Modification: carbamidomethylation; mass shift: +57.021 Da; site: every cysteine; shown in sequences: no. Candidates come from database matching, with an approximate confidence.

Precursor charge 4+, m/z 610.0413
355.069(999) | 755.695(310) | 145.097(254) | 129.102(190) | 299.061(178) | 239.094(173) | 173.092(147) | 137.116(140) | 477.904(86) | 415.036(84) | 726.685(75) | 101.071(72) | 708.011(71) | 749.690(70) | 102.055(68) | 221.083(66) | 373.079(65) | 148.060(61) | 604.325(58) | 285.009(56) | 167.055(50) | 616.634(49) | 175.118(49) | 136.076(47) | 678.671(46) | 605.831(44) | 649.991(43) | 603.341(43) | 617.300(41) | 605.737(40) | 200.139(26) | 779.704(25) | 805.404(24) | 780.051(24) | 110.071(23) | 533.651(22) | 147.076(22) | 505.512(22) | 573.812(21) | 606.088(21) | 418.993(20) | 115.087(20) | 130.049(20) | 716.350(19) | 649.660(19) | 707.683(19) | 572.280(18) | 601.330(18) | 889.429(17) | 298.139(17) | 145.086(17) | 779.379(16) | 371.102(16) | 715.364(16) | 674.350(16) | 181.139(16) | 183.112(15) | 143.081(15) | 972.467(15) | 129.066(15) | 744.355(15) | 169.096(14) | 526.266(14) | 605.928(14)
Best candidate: TASGSSVTSLDGTRSRSHTSEGTR [high, 90%]
Formula: C94H161N35O41
Calculated monoisotopic mass: 2436.1589 Da
Bonds covered: 9 of 23
Protein: Protein NDRG1 (NDRG1, Q92597)
Protein positions: 328-351
Order taken from the database: T8-D11, G12-T23
What each peak is: {"y1": 175.118, "y13²⁺": 716.350, "y13³⁺": 477.904, "y17³⁺": 616.634, "y18³⁺": 649.660, "y19³⁺": 678.671, "y20³⁺": 707.683, "y21³⁺": 726.685, "y22³⁺": 755.695, "y23³⁺": 779.379, "b2": 173.092, "a2": 145.097, "immonium E": 102.055, "immonium H": 110.071, "y18³⁺ isotope": 649.991}

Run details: Derived from Homo sapiens. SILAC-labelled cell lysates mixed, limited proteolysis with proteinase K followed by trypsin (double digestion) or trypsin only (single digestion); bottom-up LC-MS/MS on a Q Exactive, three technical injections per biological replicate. Sample details: material: cell lysate; method: SILAC, Q Exactive; silac pair: MCF-10A vs MCF-7. For digestion, trypsin was used. For these spectra the fragmentation method was HCD.